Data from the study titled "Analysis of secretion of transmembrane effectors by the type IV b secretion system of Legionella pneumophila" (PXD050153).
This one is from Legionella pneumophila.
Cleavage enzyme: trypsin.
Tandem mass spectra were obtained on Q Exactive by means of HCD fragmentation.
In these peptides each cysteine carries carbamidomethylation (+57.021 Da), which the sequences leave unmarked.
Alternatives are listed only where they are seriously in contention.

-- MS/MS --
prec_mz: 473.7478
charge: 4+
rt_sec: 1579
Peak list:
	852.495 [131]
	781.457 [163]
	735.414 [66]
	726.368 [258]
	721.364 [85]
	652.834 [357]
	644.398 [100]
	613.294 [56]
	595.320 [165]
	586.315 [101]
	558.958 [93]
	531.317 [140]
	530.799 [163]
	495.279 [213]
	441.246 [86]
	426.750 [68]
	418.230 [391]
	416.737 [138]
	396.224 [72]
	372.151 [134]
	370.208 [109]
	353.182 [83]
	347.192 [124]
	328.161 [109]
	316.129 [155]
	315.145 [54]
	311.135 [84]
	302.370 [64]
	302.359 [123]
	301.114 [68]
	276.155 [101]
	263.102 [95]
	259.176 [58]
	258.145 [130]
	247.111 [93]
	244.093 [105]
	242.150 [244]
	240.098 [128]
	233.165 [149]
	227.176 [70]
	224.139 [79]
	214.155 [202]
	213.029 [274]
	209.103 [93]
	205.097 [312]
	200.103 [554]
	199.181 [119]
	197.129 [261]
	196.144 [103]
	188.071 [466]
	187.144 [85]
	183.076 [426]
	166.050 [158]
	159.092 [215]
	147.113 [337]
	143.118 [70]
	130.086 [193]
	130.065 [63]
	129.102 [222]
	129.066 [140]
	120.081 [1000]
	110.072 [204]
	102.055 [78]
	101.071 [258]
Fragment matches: 120.08: Imm-F, 200.10: b2, 183.08: b2-NH3, 418.23: y4, 652.83: y12++, 147.11: y1, 101.07: Imm-Q, 726.37: y13++, 242.15: int. QL, 129.10: y1-H2O, 495.28: y9++, 110.07: Imm-H, 214.16: int. QL-CO, 130.09: y1-NH3, 595.32: y11++, 781.46: y7, 530.80: y10++, 531.32: y5, 852.50: y8, 258.15: y2-H2O, 347.19: y3, 199.18: int. LI-CO, 328.16: b3, 370.21: int. QQL, 586.32: y11-H2O++, 276.16: y2, 644.40: y6, 263.10: int. FD, 209.10: int. AH, 441.25: b4, 311.14: b3-NH3, 102.06: Imm-E, 227.18: int. LI, 426.75: y8++
Sequences that fit: {"AQQLFDEAHAHLIAAEK": "possible, 50%", "AQQLFDEAHAHLLAAEK": "possible, 50%"}